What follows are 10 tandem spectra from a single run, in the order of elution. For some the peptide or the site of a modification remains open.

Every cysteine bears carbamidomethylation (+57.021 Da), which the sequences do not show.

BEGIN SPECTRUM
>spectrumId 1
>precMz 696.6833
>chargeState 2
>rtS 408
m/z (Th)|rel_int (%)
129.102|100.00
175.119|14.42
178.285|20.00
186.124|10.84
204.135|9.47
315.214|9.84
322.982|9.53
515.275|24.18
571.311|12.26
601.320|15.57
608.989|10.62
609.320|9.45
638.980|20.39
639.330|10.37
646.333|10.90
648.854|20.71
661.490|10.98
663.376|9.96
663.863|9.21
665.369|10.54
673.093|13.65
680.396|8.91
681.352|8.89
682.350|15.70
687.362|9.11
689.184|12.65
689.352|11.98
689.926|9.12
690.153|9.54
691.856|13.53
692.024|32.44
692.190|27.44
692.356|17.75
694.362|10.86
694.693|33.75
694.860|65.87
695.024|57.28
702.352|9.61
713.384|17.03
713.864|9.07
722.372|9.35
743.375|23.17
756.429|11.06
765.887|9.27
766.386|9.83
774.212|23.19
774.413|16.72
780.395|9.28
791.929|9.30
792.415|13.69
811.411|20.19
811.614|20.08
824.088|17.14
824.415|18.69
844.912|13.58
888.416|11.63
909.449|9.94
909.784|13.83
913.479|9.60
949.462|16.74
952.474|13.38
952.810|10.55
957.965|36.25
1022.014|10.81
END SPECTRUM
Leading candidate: not identified

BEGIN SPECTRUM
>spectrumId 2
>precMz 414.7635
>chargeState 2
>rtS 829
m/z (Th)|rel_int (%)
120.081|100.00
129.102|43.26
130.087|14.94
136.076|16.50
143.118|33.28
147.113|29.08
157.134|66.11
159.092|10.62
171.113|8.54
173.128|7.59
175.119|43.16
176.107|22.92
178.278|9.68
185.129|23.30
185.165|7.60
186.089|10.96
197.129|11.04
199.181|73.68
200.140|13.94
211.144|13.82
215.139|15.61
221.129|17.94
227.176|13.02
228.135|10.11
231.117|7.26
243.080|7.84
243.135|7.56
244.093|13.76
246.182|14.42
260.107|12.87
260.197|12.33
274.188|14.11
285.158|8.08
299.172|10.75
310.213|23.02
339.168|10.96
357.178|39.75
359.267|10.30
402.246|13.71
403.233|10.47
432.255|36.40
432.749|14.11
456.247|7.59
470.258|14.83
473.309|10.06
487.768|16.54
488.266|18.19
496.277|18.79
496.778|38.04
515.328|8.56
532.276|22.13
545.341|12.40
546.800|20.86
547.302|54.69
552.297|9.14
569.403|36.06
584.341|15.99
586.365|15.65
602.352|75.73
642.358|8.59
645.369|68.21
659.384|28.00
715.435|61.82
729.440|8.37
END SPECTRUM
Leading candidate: IIENLVK
Match confidence: fairly high
Lower-ranked matches: nothing close
Elemental formula: C38H69N9O11
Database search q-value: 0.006
Peak annotations: 602.352 y5, 199.181 a2, 715.435 y6, 129.102 y1-H2O, 357.178 int. IEN, 147.113 y1, 584.341 y5-H2O, 130.087 y1-NH3, 470.258 b4, 246.182 y2, 227.176 b2, 339.168 int. IEN-H2O, 359.267 y3, 473.309 y4, 456.247 int. ENLV

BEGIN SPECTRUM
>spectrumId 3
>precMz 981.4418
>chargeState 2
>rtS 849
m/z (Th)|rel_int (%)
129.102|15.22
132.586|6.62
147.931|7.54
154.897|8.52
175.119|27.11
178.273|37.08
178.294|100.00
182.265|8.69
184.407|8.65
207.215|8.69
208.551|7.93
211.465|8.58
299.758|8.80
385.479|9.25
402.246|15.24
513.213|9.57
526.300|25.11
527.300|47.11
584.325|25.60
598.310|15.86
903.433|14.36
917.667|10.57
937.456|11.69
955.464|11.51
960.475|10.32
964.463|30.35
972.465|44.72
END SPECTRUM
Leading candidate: none found

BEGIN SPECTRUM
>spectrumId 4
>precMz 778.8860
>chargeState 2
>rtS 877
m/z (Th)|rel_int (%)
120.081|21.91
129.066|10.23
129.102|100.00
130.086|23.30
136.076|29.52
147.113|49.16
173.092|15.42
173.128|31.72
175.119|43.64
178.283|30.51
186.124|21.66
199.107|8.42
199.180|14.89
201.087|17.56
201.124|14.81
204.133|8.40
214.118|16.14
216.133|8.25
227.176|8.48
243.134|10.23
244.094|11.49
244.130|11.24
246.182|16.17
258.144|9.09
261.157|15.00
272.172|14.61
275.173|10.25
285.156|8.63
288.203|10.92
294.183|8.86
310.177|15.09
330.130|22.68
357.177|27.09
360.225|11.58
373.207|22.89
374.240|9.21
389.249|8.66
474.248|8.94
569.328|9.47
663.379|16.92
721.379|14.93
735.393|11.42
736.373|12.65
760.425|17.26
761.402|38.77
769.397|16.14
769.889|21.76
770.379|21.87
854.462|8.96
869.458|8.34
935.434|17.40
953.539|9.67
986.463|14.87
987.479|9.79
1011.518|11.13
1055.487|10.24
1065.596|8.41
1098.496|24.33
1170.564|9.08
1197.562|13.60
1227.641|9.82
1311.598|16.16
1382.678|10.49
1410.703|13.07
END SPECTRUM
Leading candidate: NVASRYDEYVNVK
Match confidence: medium
Lower-ranked matches: nothing close
Peak annotations: 129.102 y1-H2O, 147.113 y1, 136.076 imm Y, 1098.496 b9, 130.086 y1-NH3, 770.379 precursor-NH3^2, 769.889 precursor-H2O^2, 186.124 a2, 935.434 b8, 246.182 y2, 1311.598 b11, 214.118 b2, 1197.562 b10, 360.225 y3, 258.144 int. VAS, 285.156 b3

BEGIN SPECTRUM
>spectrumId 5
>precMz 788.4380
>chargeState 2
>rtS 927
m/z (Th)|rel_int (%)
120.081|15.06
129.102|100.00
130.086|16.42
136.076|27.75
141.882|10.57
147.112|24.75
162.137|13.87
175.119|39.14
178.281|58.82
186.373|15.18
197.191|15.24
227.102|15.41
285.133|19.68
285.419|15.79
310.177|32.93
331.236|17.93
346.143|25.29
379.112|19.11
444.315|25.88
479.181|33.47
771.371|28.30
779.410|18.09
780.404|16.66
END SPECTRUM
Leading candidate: none found

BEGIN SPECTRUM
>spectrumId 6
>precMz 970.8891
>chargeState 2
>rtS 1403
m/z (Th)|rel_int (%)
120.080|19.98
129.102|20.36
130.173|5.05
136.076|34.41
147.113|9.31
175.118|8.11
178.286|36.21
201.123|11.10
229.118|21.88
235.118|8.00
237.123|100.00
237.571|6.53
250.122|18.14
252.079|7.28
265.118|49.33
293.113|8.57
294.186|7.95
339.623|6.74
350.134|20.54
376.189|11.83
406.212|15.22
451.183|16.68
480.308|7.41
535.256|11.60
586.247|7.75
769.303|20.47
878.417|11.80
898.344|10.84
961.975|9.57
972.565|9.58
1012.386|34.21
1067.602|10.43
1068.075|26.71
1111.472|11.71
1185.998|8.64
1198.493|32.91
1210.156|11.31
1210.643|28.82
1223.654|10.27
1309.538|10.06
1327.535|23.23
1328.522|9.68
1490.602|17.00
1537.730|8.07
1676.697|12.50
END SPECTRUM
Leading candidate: no confident match

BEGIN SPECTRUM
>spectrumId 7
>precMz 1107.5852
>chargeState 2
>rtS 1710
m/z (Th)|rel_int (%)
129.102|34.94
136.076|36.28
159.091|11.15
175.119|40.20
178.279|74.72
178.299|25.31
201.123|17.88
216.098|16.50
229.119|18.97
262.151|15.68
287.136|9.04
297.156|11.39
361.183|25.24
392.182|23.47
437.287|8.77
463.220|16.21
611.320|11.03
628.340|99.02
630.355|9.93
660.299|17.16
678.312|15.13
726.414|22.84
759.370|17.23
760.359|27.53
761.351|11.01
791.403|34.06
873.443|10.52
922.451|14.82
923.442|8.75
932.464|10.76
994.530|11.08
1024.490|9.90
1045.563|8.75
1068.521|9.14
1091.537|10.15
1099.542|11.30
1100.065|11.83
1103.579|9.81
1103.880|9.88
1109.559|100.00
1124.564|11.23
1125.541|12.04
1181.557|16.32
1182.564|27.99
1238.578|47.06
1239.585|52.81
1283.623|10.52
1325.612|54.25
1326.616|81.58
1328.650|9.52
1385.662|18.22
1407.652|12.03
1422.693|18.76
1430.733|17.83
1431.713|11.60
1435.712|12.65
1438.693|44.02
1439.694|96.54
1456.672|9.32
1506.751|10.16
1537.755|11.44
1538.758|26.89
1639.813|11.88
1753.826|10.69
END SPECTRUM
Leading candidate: none found
Several fragments fit a peptide of similar m/z: DLYANTVLSGGTTMYPGIADR (2+, m/z 1108.04): 175.119 y1, 229.119 b2, 361.183 y3, 392.182 b3, 463.220 b4, 628.340 y6, 678.312 b6, 791.403 y7, 922.451 y8, 1091.537 b11, 1181.557 y11, 1238.578 y12, 1325.612 y13, 1438.693 y14

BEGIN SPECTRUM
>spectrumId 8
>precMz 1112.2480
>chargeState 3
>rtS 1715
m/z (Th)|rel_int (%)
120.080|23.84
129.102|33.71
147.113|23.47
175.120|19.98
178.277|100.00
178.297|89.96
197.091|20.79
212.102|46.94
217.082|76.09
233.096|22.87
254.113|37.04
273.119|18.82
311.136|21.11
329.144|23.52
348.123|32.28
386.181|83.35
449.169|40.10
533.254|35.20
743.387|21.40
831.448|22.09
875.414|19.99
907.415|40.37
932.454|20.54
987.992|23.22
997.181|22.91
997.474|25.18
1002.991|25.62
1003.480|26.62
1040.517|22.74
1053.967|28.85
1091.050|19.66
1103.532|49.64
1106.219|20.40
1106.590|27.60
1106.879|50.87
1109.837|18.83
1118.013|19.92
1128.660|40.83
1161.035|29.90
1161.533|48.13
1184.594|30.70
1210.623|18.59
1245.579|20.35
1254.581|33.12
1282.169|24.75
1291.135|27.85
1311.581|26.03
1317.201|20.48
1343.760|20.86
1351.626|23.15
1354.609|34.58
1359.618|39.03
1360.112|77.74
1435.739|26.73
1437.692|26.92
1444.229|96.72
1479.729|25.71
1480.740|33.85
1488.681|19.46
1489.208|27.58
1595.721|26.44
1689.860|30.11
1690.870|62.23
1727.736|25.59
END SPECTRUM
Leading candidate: no reliable match

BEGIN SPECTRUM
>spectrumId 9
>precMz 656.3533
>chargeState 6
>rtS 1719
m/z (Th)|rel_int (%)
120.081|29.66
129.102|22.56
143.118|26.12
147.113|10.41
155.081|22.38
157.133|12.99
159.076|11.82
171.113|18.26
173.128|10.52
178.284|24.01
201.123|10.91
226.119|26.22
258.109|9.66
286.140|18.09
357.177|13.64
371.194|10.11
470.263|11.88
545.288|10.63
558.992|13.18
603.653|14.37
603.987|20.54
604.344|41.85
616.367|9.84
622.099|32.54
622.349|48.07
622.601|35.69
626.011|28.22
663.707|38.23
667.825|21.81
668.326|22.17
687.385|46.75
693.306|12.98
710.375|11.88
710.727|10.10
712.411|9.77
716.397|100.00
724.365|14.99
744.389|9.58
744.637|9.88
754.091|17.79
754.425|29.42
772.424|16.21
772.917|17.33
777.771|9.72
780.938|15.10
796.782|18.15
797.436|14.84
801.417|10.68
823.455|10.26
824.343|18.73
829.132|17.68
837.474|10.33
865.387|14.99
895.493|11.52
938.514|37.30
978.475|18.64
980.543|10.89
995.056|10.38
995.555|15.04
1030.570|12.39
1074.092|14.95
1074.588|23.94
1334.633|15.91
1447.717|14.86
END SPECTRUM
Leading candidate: none found
Several fragments fit a peptide of similar m/z: VADALANAAGHLDDLPGALSALSDLHAHKLRVDPVNFK (6+, m/z 656.19): 147.113 y1, 171.113 b2, 286.140 b3, 357.177 b4, 470.263 b5, 604.344 y5, 1334.633 b14, 1447.717 b15

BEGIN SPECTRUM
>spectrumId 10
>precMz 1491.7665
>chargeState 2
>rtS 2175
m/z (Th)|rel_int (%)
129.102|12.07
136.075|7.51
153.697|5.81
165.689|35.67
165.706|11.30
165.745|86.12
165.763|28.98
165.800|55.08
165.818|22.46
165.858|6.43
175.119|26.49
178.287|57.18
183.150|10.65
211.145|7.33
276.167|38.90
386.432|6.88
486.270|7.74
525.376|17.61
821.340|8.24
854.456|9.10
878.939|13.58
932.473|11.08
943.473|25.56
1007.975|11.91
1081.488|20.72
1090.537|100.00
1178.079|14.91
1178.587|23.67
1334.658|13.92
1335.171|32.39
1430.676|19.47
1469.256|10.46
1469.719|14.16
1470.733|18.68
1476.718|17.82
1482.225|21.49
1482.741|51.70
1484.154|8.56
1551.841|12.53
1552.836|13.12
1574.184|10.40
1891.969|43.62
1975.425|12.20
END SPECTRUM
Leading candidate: unknown

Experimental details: Sample: Mus musculus. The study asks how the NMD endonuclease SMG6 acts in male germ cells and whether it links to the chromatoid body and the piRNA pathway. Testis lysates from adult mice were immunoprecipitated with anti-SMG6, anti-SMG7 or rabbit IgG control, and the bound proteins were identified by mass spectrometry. The sample: material: chromatoid body from testis; genotype: Smg6 germ-cell conditional knockout (Ngn3-Cre); extract: DDX4 immunoprecipitation (chromatoid body isolation). The proteins were cleaved with trypsin. Spectra were acquired by HCD fragmentation; the instrument was LTQ Orbitrap Elite.